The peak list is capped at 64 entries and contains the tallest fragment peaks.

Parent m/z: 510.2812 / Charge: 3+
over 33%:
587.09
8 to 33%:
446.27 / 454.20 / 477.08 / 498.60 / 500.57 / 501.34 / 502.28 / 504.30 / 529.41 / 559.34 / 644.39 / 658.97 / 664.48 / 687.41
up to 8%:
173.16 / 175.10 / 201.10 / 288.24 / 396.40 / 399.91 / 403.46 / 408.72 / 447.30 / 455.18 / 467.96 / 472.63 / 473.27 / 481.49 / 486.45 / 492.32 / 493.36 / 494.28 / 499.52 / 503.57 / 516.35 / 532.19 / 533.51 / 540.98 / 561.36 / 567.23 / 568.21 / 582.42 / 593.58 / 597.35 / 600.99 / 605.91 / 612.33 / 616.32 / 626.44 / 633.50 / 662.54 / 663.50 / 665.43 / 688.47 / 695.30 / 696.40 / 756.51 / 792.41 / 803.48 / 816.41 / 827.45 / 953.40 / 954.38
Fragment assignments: 175.10 [y1+ +R]; 288.24 [y2+ +L]; 446.27 [y4+ +GT]; 559.34 [y5+ +L]; 816.41 [y7+ +QE]; 408.72 [y7++]; 529.41 [y9++ +LK]; 587.09 [y10++ +D]; 644.39 [y11++ +D]; 454.20 [b4-H2O+]; 567.23 [b5-H2O+]; 504.30 [prec-H2O+++]; 447.30 [y4+ isotope]
Top hit: QLDDLKQELGTLR (confident, 99%)
Formula: C65H113N19O23 | Calculated monoisotopic mass: 1527.8257 Da | Precursor mass error: -2.5 ppm | Bond coverage: 8 of 12

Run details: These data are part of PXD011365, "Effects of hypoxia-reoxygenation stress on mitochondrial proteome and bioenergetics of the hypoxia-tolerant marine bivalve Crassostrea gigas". Species of origin: Magallana gigas. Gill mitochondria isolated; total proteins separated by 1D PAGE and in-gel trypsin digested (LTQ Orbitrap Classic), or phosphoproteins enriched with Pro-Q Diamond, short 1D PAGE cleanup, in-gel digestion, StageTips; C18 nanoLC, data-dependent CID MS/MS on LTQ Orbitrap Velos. Recorded for this sample: material: gill mitochondria; extract: phosphoprotein-enriched mitochondrial proteins. Proteins were proteolysed with trypsin. Fragment m/z values are accurate only to about 0.5.